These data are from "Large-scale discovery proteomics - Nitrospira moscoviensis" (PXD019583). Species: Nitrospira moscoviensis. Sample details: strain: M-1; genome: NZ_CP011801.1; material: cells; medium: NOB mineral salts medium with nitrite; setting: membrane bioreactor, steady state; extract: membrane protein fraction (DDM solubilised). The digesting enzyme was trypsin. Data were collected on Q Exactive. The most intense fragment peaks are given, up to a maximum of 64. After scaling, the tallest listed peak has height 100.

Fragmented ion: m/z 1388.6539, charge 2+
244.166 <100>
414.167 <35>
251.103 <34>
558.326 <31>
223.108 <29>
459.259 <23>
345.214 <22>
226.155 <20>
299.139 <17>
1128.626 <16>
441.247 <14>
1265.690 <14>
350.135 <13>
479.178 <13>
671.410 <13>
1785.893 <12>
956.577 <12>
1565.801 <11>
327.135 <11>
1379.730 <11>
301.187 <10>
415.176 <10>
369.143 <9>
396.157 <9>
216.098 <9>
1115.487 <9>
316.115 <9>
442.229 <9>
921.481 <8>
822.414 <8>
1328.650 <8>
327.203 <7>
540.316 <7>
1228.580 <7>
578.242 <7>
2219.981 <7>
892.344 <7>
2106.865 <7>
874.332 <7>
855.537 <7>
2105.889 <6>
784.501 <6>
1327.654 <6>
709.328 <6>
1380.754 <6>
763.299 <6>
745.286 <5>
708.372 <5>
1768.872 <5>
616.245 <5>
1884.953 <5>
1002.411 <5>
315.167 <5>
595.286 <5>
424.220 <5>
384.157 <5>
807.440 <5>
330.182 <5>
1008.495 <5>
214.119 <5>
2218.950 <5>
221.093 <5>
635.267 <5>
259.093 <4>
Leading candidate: SYYYGEEVGYWNHGDTALIVNTPK - very strong
Modifications: none | Explained intensity: 80% | Bond coverage: 17 of 23 | Precursor neutral mass: 2775.293 Da
Matched peaks:
244.17	y(2)
345.21	y(3)
459.26	y(4)
558.33	y(5)
671.41	y(6)
784.50	y(7)
855.54	y(8)
956.58	y(9)
1128.63	y(11)
1265.69	y(12)
1379.73	y(13)
1565.80	y(14)
1785.89	y(16)
1884.95	y(17)
251.10	b(2)
414.17	b(3)
763.30	b(6)
892.34	b(7)
2105.89	b(18)
2218.95	b(19)
226.16	y(2)-H2O
327.20	y(3)-H2O
441.25	y(4)-H2O
442.23	y(4)-NH3
540.32	y(5)-H2O
1768.87	y(16)-NH3
396.16	b(3)-H2O
616.25	b(5)-H2O
745.29	b(6)-H2O
874.33	b(7)-H2O
223.11	a(2)
214.12	internal-VN
216.10	internal-NT
221.09	internal-YG
259.09	internal-EE
299.14	internal-YY-CO
315.17	internal-VNT
316.12	internal-GEE
327.14	internal-YY
350.14	internal-YGE
384.16	internal-YYG
479.18	internal-YGEE